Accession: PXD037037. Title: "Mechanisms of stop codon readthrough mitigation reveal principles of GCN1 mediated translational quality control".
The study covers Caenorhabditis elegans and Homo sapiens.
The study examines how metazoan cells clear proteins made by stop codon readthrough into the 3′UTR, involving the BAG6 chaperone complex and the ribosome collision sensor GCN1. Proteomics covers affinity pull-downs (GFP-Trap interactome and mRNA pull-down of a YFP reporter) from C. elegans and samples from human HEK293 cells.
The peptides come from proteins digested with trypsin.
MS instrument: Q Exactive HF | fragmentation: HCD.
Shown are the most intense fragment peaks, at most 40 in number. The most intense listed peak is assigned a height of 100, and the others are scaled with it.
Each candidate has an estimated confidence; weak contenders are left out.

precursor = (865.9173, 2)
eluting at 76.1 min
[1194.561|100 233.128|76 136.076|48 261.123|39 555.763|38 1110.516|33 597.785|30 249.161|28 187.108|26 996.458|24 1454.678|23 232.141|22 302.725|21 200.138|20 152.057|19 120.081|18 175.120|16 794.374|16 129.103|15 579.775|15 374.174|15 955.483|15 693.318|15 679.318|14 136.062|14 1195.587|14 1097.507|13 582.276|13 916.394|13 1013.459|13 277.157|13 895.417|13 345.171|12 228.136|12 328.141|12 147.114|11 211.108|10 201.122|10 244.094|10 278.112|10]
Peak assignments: {"y1 +R": 175.120, "y2 +G": 232.141, "y7": 693.318, "y8 +T": 794.374, "y9 +T": 895.417, "y10 +T": 996.458, "y11 +T": 1097.507, "y12 +P": 1194.561, "y12^2": 597.785, "y13^2 +Y": 679.318, "y14 +P": 1454.678, "b2 +YL": 277.157, "a2": 249.161, "int(PY-28)": 233.128, "int(PY)": 261.123, "immonium Y": 136.076}
Possible identities: {"YLPYPTTTTTTSGDGR": "high, 99%"}
Chemical formula: C75H115N19O28; Precursor error: +2.4 ppm; Intensity explained: 56%; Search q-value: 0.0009; Protein's organism: Caenorhabditis elegans; Precursor neutral mass: 1729.820 Da; Order not shown by the fragments: Y1-L2, T10-D14